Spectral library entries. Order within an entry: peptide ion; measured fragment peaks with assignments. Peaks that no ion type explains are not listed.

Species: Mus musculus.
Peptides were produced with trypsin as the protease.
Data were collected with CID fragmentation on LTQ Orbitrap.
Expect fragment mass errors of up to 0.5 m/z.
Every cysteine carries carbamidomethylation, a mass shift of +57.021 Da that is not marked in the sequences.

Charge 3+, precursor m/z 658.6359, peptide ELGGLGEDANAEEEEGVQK
275.06 8 y2
409.63 12 y7²⁺
414.13 7 y4-NH3
431.22 42 y4
470.26 12 b5
478.74 10 b10²⁺
509.64 25 y9²⁺
514.20 22 b11²⁺
560.34 31 y5
561.20 6 y5 13C
566.98 12 y10²⁺
569.89 13 b12-H2O²⁺
638.22 13 b7-H2O
643.11 18 b13²⁺
689.36 20 y6
690.23 12 y6 13C
707.89 28 b14²⁺
724.38 9 y13²⁺
753.09 72 y14²⁺
772.38 46 b15²⁺
800.77 38 b16²⁺
818.26 48 y7
819.44 15 y7 13C
841.48 30 b17-H2O²⁺
850.47 100 b17²⁺
866.64 10 y17²⁺
929.37 8 y8-H2O
938.38 8 b10-H2O
947.33 16 y8
948.32 12 y8 13C
956.25 23 b10
1018.41 7 y9
1027.38 30 b11
1156.41 18 b12
1157.38 16 b12 13C
Estimated confidence: 99%

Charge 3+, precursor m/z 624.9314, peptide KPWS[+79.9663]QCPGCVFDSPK
385.44 16 b6-H3PO4²⁺
462.22 12 b8-H3PO4²⁺
503.88 86 y9²⁺
542.24 34 b9-H3PO4²⁺
584.02 12 y10²⁺
591.63 29 b10-H3PO4²⁺ or b9²⁺
592.41 100 precursor-H3PO4³⁺
640.40 8 b10²⁺
692.27 24 y6
693.34 7 y6 13C
766.37 5 b13-H3PO4²⁺
775.43 9 y13-H3PO4²⁺
852.24 7 y7
867.07 28 b6
909.39 3 y8
1006.29 27 y9
1007.39 7 y9 13C
1021.28 2 b8
Estimated confidence: 99%